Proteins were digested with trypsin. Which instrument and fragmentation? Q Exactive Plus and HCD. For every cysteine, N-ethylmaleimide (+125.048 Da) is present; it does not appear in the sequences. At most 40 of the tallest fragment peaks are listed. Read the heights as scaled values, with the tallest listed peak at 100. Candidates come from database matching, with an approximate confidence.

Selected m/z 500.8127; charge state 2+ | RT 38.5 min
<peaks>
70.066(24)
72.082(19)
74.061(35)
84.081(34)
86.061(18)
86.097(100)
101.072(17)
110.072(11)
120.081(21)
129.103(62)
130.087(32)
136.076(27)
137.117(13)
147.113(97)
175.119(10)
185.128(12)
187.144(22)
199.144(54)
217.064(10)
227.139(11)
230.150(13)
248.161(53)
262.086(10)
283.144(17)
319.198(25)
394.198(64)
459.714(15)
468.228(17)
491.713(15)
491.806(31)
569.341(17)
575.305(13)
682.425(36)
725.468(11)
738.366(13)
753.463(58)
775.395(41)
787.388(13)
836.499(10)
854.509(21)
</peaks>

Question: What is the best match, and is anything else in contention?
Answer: LRDIAIATK (firm, 99%)

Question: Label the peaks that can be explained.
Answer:
| m/z | ion |
|---|---|
| 74.06 | imm. T |
| 84.08 | imm. K-NH3 |
| 86.10 | imm. L/I |
| 129.10 | y1-H2O+ |
| 130.09 | y1-NH3+ |
| 147.11 | y1+ |
| 185.13 | IA internal |
| 230.15 | y2-H2O+ |
| 248.16 | y2+ |
| 319.20 | y3+ |
| 491.81 | p-H2O++ |
| 569.34 | b5+ |
| 682.43 | b6+ |
| 725.47 | a7+ |
| 753.46 | b7+ |
| 836.50 | b8-H2O+ |
| 854.51 | b8+ |

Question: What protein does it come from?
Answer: ATPase family AAA domain-containing protein 3A homolog (bor, Q9VEX6), residues 334 to 342.